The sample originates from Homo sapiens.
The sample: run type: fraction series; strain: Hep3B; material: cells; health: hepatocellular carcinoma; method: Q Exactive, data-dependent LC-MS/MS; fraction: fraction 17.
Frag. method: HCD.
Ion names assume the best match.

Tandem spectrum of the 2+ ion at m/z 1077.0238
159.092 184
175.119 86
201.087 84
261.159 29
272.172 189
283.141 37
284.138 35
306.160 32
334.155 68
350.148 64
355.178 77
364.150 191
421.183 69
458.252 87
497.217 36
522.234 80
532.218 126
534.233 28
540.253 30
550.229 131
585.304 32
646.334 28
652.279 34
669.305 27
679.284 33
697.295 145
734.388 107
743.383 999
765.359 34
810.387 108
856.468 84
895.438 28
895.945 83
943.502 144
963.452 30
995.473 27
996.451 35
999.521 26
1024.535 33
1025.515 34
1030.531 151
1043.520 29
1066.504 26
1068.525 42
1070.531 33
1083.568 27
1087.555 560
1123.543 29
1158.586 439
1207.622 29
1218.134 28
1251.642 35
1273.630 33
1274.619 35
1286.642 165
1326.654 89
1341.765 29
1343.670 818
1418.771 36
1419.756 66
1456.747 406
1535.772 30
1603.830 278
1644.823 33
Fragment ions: 159.092 is imm(W) | 175.119 is y(1) | 201.087 is b(2) | 261.159 is internal FL | 272.172 is y(2) | 284.138 is internal WP | 306.160 is internal WF-CO | 334.155 is internal WF | 350.148 is internal YW | 364.150 is b(3) | 458.252 is y(3) | 497.217 is internal YWF | 522.234 is a(4) | 532.218 is b(4)-H2O | 550.229 is b(4) | 646.334 is y(5) | 669.305 is a(5) | 679.284 is b(5)-H2O | 697.295 is b(5) | 743.383 is y(6) | 810.387 is b(6) | 856.468 is y(7) | 943.502 is y(8) | 995.473 is b(8) | 1030.531 is y(9) | 1066.504 is b(9) | 1068.525 is prec-NH3 2+ | 1070.531 is y(10)-NH3 | 1087.555 is y(10) | 1158.586 is y(11) | 1286.642 is y(12) | 1326.654 is y(13)-NH3 | 1343.670 is y(13) | 1456.747 is y(14) | 1603.830 is y(15)
Best hit: EAYWFLGQAGSSIPSTWPR, probability 99%
Molecular formula: C101H141N25O28
Mass error: -2.2 ppm
Share of listed intensity explained: 84%
Source protein: 5'-3' exonuclease PLD3 (PLD3, Q8IV08)
Residues: 249-267
Species: Homo sapiens